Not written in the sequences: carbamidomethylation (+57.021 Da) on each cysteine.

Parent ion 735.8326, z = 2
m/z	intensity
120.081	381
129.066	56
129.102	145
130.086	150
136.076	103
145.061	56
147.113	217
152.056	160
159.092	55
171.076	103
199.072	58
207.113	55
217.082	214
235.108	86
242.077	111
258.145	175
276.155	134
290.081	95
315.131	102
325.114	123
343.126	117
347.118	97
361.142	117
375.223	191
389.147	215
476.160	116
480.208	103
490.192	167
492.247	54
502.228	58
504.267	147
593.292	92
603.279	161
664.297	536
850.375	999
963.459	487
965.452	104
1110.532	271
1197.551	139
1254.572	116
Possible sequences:
1. TN(+0.98)GSFLWCEVEK (confidence 99%)
Species: Homo sapiens
Precursor neutral mass: 1469.651 Da
Identified fragments: 120.081 immonium F, 129.102 y1-H2O, 130.086 y1-NH3, 145.061 int. GS, 147.113 y1, 159.092 immonium W, 199.072 b2-H2O, 207.113 int. SF-CO, 217.082 b2, 235.108 int. SF, 258.145 y2-H2O, 276.155 y2, 290.081 int. CE, 343.126 b4-H2O, 347.118 int. WC, 375.223 y3, 389.147 int. CEV, 476.160 int. WCE, 490.192 b5-H2O, 504.267 y4, 603.279 b6-H2O, 664.297 y5, 850.375 y6, 963.459 y7, 1110.532 y8, 1197.551 y9, 1254.572 y10

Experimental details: Biological source: Homo sapiens. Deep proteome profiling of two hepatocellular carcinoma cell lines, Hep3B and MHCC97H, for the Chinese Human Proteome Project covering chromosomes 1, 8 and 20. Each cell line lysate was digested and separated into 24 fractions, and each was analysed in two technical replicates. The peptide ions were fragmented by HCD.